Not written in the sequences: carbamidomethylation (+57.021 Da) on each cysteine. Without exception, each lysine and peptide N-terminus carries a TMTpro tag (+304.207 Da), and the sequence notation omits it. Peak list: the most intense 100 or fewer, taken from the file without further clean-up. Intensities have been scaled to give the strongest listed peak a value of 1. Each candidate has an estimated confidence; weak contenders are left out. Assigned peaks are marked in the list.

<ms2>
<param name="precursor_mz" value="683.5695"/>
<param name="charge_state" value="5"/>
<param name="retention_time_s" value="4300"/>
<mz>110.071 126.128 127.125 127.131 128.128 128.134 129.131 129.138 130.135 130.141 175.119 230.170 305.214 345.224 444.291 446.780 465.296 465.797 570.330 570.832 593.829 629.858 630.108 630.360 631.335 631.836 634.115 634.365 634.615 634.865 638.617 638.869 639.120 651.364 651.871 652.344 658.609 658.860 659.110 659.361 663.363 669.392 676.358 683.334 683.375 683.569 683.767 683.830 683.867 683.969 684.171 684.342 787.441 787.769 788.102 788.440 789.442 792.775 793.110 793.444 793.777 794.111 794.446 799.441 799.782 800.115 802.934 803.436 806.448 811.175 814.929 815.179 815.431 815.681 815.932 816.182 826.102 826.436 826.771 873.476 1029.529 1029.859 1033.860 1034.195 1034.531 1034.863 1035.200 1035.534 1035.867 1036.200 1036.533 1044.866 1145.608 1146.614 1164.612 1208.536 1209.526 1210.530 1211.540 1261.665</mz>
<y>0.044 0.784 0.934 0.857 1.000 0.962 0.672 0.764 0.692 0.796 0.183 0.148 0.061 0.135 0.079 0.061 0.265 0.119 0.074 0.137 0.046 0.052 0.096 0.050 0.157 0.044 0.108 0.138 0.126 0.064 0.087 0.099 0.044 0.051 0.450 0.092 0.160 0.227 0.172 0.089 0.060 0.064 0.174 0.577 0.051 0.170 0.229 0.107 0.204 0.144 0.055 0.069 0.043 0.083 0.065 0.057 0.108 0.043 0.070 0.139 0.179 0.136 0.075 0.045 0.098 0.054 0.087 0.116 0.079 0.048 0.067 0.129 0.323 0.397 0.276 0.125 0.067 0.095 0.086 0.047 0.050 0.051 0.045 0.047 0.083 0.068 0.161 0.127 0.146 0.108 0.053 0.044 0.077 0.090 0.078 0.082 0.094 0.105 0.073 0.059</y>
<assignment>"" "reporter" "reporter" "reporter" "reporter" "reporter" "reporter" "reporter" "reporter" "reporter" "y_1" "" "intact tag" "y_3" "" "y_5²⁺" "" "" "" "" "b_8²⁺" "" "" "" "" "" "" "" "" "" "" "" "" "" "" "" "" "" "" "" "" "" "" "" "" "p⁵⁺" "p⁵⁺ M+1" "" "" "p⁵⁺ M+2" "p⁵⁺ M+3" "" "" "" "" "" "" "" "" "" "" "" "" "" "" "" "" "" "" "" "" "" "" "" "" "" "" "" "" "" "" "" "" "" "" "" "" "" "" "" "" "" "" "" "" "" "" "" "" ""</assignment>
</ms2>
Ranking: {"RPQANSVESEQKEEWDKDVAR": "good, 90%"}
Elemental formula: C128[13C]21H240N36[15N]6O48 | Mass error: -1.3 ppm | Organism: Homo sapiens | Stretches of unproven order: R1-E8, S9-D16, K17-D18, V19-A20
Probably mixed in: EGGQLPPGHSVQDGVLR, charge 3, m/z 684.04; its peaks: 444.29: y_4; 676.36: b_4; 789.44: b_5; 873.48: y_8; 1164.61: y_11; 1261.67: y_12

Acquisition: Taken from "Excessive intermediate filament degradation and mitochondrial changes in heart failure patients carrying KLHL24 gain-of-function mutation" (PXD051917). Biological source: Homo sapiens. Digested with trypsin. Fragmentation by HCD; spectra measured on Orbitrap Exploris 480.